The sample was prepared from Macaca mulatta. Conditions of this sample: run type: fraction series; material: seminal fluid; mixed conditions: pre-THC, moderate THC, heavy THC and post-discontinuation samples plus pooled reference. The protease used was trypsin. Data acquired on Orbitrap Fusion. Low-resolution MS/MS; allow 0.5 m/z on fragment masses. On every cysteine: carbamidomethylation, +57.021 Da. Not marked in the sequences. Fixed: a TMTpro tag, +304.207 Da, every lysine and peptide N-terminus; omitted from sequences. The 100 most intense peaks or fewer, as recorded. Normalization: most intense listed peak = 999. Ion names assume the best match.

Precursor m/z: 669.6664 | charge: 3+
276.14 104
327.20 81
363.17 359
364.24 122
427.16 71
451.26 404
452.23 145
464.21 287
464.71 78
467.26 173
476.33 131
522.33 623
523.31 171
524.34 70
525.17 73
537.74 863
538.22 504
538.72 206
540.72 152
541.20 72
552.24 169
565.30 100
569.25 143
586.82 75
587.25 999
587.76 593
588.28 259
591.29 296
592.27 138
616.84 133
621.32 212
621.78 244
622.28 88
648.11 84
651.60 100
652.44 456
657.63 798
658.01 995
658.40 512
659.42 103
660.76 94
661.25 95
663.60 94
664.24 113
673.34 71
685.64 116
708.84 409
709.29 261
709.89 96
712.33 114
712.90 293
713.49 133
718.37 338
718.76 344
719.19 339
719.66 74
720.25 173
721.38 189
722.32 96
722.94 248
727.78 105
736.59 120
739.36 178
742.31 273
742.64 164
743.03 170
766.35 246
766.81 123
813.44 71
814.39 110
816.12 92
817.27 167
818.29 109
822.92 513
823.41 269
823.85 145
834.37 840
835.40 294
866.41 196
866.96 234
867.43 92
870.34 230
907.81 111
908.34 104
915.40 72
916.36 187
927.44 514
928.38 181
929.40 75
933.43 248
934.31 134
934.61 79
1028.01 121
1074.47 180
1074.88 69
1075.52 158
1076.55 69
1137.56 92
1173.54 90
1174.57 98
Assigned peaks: 587.25 (b8^2) | 537.74 (b7^2) | 834.37 (y7) | 927.44 (b6) | 822.92 (b12^2) | 652.44 (b3) | 708.84 (b10^2) | 363.17 (y3) | 591.29 (y5) | 835.40 (y7+i) | 933.43 (y8) | 766.35 (b11^2) | 870.34 (b5) | 866.41 (b13^2) | 721.38 (b4-H2O) | 928.38 (b6+i) | 1074.47 (b7) | 739.36 (b4) | 467.26 (y8^2) | 743.03 (y13^2) | 540.72 (y9^2) | 569.25 (y10^2) | 592.27 (y5+i) | 934.31 (y8+i) | 476.33 (y4) | 364.24 (y3+i) | 276.14 (y2) | 722.32 (b4-H2O+i) | 1137.56 (y10) | 1173.54 (b8) | 915.40 (y8-H2O)
Proposed peptide: FAESMGFVNEDLSTR, confident, 99%
PTMs: only the fixed ones
Formula: C81[13C]7H136N20[15N]2O29S
Monoisotopic mass: 2005.9740 Da
Precursor error: +1.7 ppm
Intensity explained: 40%
Bonds covered: 11 of 14
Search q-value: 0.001
Observed mass: 2005.977 Da